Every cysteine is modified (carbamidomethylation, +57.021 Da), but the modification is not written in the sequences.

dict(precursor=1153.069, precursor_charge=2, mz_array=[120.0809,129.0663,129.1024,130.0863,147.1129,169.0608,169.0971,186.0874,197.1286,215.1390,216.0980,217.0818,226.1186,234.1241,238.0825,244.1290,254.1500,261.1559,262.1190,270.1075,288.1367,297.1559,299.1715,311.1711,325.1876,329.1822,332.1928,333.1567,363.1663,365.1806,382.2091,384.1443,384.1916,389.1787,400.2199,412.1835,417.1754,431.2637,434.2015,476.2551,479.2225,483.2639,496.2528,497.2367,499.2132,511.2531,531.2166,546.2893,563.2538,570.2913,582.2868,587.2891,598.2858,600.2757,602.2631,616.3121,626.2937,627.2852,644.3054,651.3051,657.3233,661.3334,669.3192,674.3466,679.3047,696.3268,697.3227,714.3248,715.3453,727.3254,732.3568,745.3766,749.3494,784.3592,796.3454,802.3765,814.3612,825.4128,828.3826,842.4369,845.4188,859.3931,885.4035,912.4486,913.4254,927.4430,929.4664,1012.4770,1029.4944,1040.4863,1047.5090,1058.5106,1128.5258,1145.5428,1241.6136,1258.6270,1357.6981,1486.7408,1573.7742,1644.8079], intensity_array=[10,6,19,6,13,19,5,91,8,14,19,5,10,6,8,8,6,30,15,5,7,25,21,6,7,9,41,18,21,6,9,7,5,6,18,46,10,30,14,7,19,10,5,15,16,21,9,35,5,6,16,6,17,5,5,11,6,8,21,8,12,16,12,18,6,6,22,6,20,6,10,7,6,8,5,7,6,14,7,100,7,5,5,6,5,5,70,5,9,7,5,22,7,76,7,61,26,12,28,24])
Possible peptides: {"GQITNFASEVLSESPAQDVANK": 0.99}
Modified residues: none | Elemental formula: C98H157N27O37 | Calculated monoisotopic mass: 2304.1234 Da | Share of listed intensity explained: 76% | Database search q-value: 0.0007
Assigned peaks: imm(F) 120.0809, y1-18 129.1024, y1-17 130.0863, y1 147.1129, b2-17 169.0608, internal PA 169.0971, b2 186.0874, internal IT-18 197.1286, internal IT 215.1390, internal TN 216.0980, internal SE 217.0818, internal NF-28 234.1241, y2-17 244.1290, y2 261.1559, internal NF 262.1190, internal PAQ 297.1559, b3 299.1715, internal ITN-18 311.1711, internal ITN 329.1822, y3 332.1928, internal NFA 333.1567, internal TNF 363.1663, b4-18 382.2091, b4 400.2199, internal PAQD 412.1835, y4 431.2637, internal TNFA 434.2015, b5-18 496.2528, b5-17 497.2367, internal PAQDV 511.2531, y5 546.2893, internal PAQDVA 582.2868, b6-17 644.3054, y6-17 657.3233, b6 661.3334, y6 674.3466, b7-17 715.3453, b8-17 802.3765, y8-17 825.4128, y8 842.4369, y9-17 912.4486, y9 929.4664, b10-18 1029.4944, b10 1047.5090, y10 1058.5106, y11-17 1128.5258, y11 1145.5428, y12 1258.6270, y13 1357.6981, y14 1486.7408, y15 1573.7742, y16 1644.8079

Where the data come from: Organisms in this study: Spodoptera frugiperda and Trichoplusia ni. Sample conditions: strain: Sf21; material: cells; extract: tryptic peptides, high pH reversed-phase prefractionated; method: MaxQuant Andromeda peak list, HCD FTMS. Peptides were generated by digestion with trypsin. Fragment m/z values are singly charged equivalents where a charge could be assigned, and as recorded otherwise.